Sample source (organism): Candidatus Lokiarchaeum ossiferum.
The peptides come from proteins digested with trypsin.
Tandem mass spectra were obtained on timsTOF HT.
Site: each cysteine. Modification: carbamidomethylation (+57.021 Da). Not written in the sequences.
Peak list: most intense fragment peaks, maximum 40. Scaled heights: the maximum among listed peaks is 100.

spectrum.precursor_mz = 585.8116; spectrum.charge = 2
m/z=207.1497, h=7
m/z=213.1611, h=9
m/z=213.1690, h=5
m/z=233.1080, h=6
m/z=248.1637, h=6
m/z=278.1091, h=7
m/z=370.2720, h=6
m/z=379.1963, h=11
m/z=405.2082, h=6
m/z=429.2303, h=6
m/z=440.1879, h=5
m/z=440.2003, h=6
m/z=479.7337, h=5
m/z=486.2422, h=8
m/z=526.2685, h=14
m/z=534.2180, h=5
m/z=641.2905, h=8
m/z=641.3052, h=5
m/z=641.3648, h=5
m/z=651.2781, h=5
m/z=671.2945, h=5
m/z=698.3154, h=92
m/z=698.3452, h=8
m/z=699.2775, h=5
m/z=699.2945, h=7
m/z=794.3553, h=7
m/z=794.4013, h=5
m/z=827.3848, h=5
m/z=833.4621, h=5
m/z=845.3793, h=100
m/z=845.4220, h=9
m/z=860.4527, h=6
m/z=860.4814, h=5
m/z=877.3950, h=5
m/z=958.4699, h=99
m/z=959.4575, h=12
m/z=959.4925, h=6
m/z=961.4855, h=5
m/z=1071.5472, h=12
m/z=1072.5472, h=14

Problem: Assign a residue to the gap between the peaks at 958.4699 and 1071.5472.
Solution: Here the gap is 113.0773, a match for leucine or isoleucine (L/I) with its residue mass of 113.0841.

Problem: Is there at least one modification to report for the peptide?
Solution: No reportable modification.

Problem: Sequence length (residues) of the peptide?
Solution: Residues: 10.

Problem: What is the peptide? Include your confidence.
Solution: VLIFGDFMTK
P(correct): 99%

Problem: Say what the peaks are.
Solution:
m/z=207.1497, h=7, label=?
m/z=213.1611, h=9, label=b2
m/z=213.1690, h=5, label=?
m/z=233.1080, h=6, label=?
m/z=248.1637, h=6, label=y2
m/z=278.1091, h=7, label=?
m/z=370.2720, h=6, label=?
m/z=379.1963, h=11, label=y3
m/z=405.2082, h=6, label=?
m/z=429.2303, h=6, label=?
m/z=440.1879, h=5, label=?
m/z=440.2003, h=6, label=?
m/z=479.7337, h=5, label=y8^2+
m/z=486.2422, h=8, label=?
m/z=526.2685, h=14, label=y4
m/z=534.2180, h=5, label=?
m/z=641.2905, h=8, label=y5
m/z=641.3052, h=5, label=?
m/z=641.3648, h=5, label=?
m/z=651.2781, h=5, label=?
m/z=671.2945, h=5, label=?
m/z=698.3154, h=92, label=y6
m/z=698.3452, h=8, label=?
m/z=699.2775, h=5, label=?
m/z=699.2945, h=7, label=?
m/z=794.3553, h=7, label=?
m/z=794.4013, h=5, label=?
m/z=827.3848, h=5, label=y7-H2O
m/z=833.4621, h=5, label=?
m/z=845.3793, h=100, label=y7
m/z=845.4220, h=9, label=?
m/z=860.4527, h=6, label=?
m/z=860.4814, h=5, label=?
m/z=877.3950, h=5, label=?
m/z=958.4699, h=99, label=y8
m/z=959.4575, h=12, label=?
m/z=959.4925, h=6, label=?
m/z=961.4855, h=5, label=?
m/z=1071.5472, h=12, label=y9
m/z=1072.5472, h=14, label=y9 isotope

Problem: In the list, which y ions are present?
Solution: y2, y3, y4, y5, y6, y7, y8 and y9.

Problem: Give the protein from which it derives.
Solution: Orotate phosphoribosyltransferase (pyrE, A0ABY6HY59), residues 17 to 26.